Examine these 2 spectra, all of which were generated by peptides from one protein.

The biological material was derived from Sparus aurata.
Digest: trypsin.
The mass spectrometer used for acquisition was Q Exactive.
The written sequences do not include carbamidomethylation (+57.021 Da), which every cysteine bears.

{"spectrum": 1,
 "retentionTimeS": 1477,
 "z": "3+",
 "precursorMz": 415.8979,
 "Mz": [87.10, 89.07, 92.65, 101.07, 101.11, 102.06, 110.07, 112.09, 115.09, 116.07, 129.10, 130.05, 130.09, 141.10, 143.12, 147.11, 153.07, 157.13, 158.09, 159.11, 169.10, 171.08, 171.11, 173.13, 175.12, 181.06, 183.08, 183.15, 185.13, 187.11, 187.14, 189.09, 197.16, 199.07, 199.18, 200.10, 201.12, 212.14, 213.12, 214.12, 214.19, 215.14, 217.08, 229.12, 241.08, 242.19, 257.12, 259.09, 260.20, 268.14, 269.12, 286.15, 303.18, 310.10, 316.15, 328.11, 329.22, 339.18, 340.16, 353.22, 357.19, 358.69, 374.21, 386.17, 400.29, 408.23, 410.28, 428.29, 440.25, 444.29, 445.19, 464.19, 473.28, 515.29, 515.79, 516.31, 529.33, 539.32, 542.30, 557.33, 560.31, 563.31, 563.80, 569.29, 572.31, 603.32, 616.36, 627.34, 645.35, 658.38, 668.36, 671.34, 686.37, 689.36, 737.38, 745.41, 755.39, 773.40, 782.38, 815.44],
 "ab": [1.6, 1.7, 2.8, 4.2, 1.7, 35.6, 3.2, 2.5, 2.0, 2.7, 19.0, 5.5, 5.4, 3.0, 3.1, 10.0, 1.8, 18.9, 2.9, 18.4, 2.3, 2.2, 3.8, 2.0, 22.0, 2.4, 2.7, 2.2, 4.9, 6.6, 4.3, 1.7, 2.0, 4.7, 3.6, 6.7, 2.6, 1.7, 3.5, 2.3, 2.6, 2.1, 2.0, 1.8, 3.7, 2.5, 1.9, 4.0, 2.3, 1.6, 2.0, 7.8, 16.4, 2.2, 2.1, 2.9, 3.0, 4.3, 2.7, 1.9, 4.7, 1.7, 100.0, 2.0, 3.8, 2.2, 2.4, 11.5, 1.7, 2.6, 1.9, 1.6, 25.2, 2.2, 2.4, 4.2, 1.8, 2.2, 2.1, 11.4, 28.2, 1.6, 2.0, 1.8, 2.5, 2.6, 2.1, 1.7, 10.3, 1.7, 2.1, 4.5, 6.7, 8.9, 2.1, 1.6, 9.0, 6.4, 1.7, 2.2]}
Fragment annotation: 101.07 [imm. Q], 101.11 [a1], 102.06 [imm. E], 112.09 [imm. R-NH3], 143.12 [internal VA-CO], 158.09 [y1-NH3], 159.11 [internal SV-CO], 169.10 [internal SV-H2O], 171.11 [internal VA], 173.13 [internal LS-CO], 175.12 [y1], 187.11 [internal SV], 189.09 [internal ES-CO], 199.07 [internal ES-H2O], 200.10 [internal AQ], 201.12 [internal LS], 214.19 [a2], 217.08 [internal ES], 229.12 [internal VE], 241.08 [internal EE-H2O], 242.19 [b2], 259.09 [internal EE], 286.15 [y2-NH3], 303.18 [y2], 316.15 [internal SVE], 329.22 [b3], 357.19 [y3-NH3], 374.21 [y3], 400.29 [a4], 410.28 [b4-H2O], 428.29 [b4], 445.19 [internal SVEE], 473.28 [y4], 529.33 [a5], 539.32 [b5-H2O], 542.30 [y5-H2O], 557.33 [b5], 560.31 [y5], 658.38 [a6], 668.36 [b6-H2O], 671.34 [y6-H2O], 686.37 [b6], 689.36 [y6], 745.41 [a7], 755.39 [b7-H2O], 773.40 [b7]
What it could be:
1. KLSVEESVAQR (near certain)

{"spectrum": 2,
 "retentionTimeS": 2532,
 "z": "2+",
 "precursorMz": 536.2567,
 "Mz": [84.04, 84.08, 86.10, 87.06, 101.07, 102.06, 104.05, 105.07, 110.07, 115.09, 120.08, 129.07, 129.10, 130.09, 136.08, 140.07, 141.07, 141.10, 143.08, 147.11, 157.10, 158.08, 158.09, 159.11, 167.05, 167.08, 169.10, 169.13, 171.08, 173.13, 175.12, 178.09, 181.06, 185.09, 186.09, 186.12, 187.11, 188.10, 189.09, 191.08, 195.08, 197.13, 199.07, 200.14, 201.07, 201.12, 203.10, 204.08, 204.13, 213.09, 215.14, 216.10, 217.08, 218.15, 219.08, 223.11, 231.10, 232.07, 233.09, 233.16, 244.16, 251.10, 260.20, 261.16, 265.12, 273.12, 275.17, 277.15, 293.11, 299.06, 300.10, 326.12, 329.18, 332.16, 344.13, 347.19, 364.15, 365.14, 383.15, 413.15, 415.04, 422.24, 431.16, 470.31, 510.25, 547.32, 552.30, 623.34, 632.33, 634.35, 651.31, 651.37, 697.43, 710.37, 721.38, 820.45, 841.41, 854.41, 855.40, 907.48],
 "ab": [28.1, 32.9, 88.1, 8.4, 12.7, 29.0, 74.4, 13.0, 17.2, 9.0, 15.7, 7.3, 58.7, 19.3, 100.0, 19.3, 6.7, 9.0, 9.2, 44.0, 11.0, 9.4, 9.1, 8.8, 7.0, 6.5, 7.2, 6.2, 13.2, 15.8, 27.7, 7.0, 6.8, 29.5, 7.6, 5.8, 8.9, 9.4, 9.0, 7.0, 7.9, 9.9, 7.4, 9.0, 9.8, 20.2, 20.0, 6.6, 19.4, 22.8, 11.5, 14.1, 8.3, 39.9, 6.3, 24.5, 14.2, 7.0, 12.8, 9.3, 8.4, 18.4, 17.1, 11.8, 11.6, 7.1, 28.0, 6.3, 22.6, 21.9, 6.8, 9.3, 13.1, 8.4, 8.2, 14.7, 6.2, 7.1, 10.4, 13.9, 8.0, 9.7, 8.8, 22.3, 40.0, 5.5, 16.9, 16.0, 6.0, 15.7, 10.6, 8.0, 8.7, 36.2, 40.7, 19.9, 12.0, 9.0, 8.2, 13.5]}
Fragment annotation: 84.04 [imm. E-H2O], 84.08 [imm. K-NH3], 86.10 [imm. L/I], 102.06 [a1], 104.05 [imm. M], 129.10 [y1-H2O], 130.09 [y1-NH3], 136.08 [imm. Y], 147.11 [y1], 200.14 [y2-H2O], 201.12 [y2-NH3], 203.10 [a2], 213.09 [b2-H2O], 218.15 [y2], 231.10 [b2], 329.18 [y3-H2O], 332.16 [internal MSI], 344.13 [b3-H2O], 347.19 [y3], 364.15 [internal YEA], 431.16 [b4-H2O], 510.25 [y4], 623.34 [y5], 710.37 [y6], 841.41 [y7]
What it could be:
1. ETMSIYEAK (near certain)
Likely co-fragmented peptide: YSVSSTLSAR/2 at m/z 535.78, with 175.12 [y1], 251.10 [b2], 547.32 [y5], 634.35 [y6], 721.38 [y7], 820.45 [y8], 907.48 [y9]

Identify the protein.
Epiplakin 1 (EPPK1, A0A671YTV5).